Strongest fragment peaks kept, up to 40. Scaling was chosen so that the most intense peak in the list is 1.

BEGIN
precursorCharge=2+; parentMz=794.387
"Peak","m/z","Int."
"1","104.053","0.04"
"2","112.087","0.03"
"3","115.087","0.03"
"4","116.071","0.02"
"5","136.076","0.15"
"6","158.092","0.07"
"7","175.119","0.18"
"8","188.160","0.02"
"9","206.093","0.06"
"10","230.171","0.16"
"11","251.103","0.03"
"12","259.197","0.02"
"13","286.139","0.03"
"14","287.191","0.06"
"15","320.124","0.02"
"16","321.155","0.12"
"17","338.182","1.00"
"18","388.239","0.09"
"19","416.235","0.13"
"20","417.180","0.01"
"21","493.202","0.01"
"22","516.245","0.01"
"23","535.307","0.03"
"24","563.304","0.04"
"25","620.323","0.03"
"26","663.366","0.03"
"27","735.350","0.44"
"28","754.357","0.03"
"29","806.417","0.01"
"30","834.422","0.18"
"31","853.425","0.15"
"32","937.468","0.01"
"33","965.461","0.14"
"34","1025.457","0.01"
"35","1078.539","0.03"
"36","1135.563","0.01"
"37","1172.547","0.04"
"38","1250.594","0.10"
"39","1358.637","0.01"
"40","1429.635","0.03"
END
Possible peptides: {"(tmt)-GEFGDVMLGDYR": 0.99}
Molecular formula: C67[13C]4H107N16[15N]O22S; Intensity explained: 93%; Species: Homo sapiens
Assignments:
175.12 y1
338.18 y2
754.36 y6
853.43 y7
1172.55 y10
287.19 b1
416.24 b2
563.30 b3
620.32 b4
735.35 b5
834.42 b6
965.46 b7
1078.54 b8
1135.56 b9
1250.59 b10
158.09 y1-17
321.16 y2-17
493.20 y4-17
259.20 a1
388.24 a2
535.31 a3
937.47 a7
286.14 internal LGD
320.12 internal FGD
417.18 internal MLGD
104.05 imm(M)
112.09 imm(R-17)
136.08 imm(Y)
230.17 whole tag

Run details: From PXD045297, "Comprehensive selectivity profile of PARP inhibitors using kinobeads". This sample is of Homo sapiens origin. The sample: material: lysate mix of HEK293, K-562, HepG2 cells and placenta; method: kinobeads pull-down, TMT labelled. enzyme=trypsin.